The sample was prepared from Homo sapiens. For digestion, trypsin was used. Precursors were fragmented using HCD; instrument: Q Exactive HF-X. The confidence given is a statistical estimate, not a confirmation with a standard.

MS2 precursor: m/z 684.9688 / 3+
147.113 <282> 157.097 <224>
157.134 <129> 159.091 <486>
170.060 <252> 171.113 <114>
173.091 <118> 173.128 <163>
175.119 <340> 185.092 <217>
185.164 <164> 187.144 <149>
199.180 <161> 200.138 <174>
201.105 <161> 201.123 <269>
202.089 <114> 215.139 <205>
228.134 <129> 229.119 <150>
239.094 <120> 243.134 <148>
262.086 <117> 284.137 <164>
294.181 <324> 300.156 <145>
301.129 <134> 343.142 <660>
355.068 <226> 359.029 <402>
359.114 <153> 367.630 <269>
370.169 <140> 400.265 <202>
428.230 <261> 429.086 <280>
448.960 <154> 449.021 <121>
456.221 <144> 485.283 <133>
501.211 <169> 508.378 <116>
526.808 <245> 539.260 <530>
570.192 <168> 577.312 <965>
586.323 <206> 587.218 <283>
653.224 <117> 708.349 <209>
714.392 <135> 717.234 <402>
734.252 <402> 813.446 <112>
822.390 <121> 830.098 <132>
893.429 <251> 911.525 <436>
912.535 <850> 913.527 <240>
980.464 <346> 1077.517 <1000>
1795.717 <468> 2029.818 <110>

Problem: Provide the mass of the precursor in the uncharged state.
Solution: 2051.885 Da [(m/z − 1.00728) × 3].

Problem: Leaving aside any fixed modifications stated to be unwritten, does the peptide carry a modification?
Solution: Yes, specifically oxidation on M6.

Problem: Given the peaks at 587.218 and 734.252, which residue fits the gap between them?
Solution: Observed difference: 147.034. Matching residue: methionine (M) with oxidation. Residue mass: 147.035.

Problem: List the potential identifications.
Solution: WNGDNM[Oxidation]LEPSANMPWFK (almost certain)

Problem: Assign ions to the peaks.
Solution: 147.11 = y1; 159.09 = Imm-W; 294.18 = y2; 301.13 = b2; 343.14 = internal NMP; 370.17 = internal PSAN; 501.21 = internal PSANM; 539.26 = y9^2; 570.19 = b5-17; 577.31 = y4; 587.22 = b5; 708.35 = y5; 717.23 = b6-17; 734.25 = b6; 822.39 = y6; 893.43 = y7; 980.46 = y8; 1077.52 = y9

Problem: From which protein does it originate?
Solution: Elongation factor 1-alpha 1 (EEF1A1, P68104), residues 196 to 212; number of other genes with the same peptide: 1.

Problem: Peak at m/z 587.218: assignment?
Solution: m/z 587.218 is due to b5, that is, the first 5 residues (WNGDN), charge 1+.

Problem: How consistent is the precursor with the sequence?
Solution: Expected m/z 684.9696; deviation -1.2 ppm.

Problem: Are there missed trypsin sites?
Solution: None were missed.